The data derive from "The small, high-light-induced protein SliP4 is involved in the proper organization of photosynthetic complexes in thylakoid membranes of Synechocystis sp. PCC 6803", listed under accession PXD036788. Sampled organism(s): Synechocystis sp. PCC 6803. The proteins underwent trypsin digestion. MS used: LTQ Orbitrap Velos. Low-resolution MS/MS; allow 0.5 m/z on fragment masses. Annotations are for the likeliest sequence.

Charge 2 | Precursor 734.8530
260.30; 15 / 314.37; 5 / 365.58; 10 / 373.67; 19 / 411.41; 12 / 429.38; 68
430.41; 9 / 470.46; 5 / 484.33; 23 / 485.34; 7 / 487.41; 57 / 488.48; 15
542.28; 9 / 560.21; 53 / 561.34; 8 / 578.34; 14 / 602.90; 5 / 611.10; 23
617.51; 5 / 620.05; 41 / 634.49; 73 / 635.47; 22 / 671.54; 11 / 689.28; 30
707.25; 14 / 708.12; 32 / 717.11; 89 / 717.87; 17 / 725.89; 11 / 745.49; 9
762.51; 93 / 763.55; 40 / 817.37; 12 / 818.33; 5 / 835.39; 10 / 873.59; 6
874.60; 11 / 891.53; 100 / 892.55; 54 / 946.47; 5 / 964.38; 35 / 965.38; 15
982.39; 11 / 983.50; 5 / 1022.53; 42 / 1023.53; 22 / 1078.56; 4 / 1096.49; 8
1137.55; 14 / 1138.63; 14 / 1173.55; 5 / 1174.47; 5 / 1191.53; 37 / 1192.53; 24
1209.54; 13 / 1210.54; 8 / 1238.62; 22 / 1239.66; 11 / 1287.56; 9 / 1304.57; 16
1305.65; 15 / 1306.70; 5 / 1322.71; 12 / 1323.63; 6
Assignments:
260.30,y2
487.41,y4
634.49,y5
762.51,y6
891.53,y7
1022.53,y8
1137.55,y9
1238.62,y10
620.05,y10^2+
578.34,b5
707.25,b6
835.39,b7
982.39,b8
1096.49,b9
1209.54,b10
470.46,y4-NH3
617.51,y5-NH3
745.49,y6-NH3
873.59,y7-H2O
874.60,y7-NH3
314.37,b3-H2O
560.21,b5-H2O
689.28,b6-H2O
817.37,b7-H2O
964.38,b8-H2O
1078.56,b9-H2O
1191.53,b10-H2O
1304.57,b11-H2O
1322.71,b11 or y11-NH3
725.89,precursor-H2O^2+
488.48,y4 isotope
561.34,b5-H2O isotope
635.47,y5 isotope
763.55,y6 isotope
892.55,y7 isotope
983.50,b8 isotope
1023.53,y8 isotope
1210.54,b10 isotope
1239.66,y10 isotope
What it could be:
- ETTDMEQFNLLK (secure)
Monoisotopic mass: 1467.6915 Da
Precursor error: -0.1 ppm
Explained intensity: 68%
Bond coverage: 9 of 11
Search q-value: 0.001
Protein's organism: Synechocystis sp.
Measured neutral mass: 1467.691 Da
Residues the ladder does not order: E1-T2, L11-K12